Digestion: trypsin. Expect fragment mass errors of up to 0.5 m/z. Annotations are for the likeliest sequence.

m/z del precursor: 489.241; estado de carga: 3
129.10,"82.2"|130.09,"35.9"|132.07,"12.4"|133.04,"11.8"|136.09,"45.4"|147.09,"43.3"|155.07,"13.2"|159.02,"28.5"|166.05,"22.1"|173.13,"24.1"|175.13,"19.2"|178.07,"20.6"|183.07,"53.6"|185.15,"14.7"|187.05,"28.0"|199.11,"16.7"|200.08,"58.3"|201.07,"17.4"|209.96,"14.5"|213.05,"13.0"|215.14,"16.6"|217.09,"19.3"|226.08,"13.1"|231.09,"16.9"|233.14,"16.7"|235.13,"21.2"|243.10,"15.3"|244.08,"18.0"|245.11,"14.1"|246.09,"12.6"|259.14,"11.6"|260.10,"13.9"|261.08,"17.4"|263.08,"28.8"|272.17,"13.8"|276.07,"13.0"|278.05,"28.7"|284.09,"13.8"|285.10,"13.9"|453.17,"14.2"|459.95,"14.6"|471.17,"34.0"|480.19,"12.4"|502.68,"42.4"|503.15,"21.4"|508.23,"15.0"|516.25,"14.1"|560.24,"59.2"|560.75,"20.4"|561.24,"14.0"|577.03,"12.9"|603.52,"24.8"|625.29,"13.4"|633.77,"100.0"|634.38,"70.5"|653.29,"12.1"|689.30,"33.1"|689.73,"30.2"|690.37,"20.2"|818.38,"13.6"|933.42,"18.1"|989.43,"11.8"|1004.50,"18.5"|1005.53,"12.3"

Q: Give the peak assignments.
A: 147.09 -> y(1) +K, 278.05 -> y(2) +M, 175.13 -> y(3)^2 +A, 689.30 -> y(6) +LRA, 818.38 -> y(7) +E, 933.42 -> y(8) +D, 1004.50 -> y(9) +A, 502.68 -> y(9)^2, 560.24 -> y(10)^2 +D, 633.77 -> y(11)^2 +F, 200.08 -> b(2) +AQ, 129.10 -> y(1)-H2O, 260.10 -> y(2)-H2O, 261.08 -> y(2)-NH3, 183.07 -> b(2)-NH3, 516.25 -> b(5)-NH3, 1005.53 -> y(9) isotope

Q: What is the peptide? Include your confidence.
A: AQFDADELRAAMK
Conf.: 0.99

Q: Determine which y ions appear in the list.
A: y1, y2, y3, y6, y7, y8, y9, y10 and y11.